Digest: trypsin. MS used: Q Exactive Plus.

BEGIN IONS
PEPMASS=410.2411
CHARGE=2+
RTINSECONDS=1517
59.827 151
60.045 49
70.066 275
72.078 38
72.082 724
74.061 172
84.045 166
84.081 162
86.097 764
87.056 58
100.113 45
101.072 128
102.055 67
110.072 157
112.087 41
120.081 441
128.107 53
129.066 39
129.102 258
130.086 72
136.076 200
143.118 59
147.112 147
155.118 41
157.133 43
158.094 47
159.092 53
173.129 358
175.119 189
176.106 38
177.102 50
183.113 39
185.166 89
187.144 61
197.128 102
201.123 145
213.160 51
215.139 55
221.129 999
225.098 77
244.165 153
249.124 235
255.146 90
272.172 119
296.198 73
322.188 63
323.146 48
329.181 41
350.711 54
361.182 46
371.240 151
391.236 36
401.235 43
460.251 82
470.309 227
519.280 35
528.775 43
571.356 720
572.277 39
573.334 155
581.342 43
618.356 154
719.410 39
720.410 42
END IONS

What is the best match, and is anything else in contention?
TFTVVPR, near certain

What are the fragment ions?
70.066 imm P | 72.082 imm V | 74.061 a(1) | 112.087 imm R-NH3 | 120.081 imm F | 158.094 y(1)-NH3 | 173.129 TV-CO internal | 175.119 y(1) | 183.113 TV-H2O internal | 197.128 VP internal | 201.123 TV internal | 221.129 a(2) | 249.124 b(2) | 255.146 y(2)-NH3 | 272.172 y(2) | 296.198 VVP internal | 350.711 y(6)-H2O++ | 371.240 y(3) | 401.235 precursor-H2O++ | 470.309 y(4) | 571.356 y(5)

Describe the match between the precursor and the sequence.
The expected m/z is 410.2398, making the error +3.2 ppm.

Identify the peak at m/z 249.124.
m/z 249.124 corresponds to b(2), i.e. the first 2 residues (TF), charge 1+.

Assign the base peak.
It is a(2) at m/z 221.129: the first 2 residues (TF), charge 1+, minus CO.